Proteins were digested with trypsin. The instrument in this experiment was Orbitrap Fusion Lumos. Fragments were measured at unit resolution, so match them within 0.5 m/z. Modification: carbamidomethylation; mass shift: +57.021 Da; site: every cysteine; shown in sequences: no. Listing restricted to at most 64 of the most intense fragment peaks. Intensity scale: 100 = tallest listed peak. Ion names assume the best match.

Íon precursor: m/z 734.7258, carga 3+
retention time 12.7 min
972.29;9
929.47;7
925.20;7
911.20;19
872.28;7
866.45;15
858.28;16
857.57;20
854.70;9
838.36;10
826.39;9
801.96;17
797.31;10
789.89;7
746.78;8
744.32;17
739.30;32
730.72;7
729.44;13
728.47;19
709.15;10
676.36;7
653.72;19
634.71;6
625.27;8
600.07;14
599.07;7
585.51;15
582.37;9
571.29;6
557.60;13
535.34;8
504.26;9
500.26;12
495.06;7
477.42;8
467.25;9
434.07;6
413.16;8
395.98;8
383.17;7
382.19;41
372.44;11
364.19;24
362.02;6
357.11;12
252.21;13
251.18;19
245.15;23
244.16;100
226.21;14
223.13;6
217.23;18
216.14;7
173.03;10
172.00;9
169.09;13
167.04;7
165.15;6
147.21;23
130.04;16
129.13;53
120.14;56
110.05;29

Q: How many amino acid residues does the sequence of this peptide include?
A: The peptide has 18 residues.

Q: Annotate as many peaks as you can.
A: 147.21 -> y1; 244.16 -> y2; 728.47 -> y6; 789.89 -> y13^2+; 854.70 -> y14^2+; 911.20 -> y15^2+; 382.19 -> b3; 413.16 -> b7^2+; 129.13 -> y1-H2O; 226.21 -> y2-H2O; 582.37 -> y5-NH3; 364.19 -> b3-H2O; 217.23 -> a2; 467.25 -> a4; 653.72 -> b16^3+ or y16^3+; 110.05 -> imm H; 120.14 -> imm F; 383.17 -> b3 M+1

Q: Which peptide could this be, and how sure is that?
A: MIHLESNFVQFKEELLPK, 99%

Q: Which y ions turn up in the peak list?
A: y1, y2, y6, y13, y14 and y15.

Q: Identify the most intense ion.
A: m/z 244.16: y2, the last 2 residues (PK), charge 1+.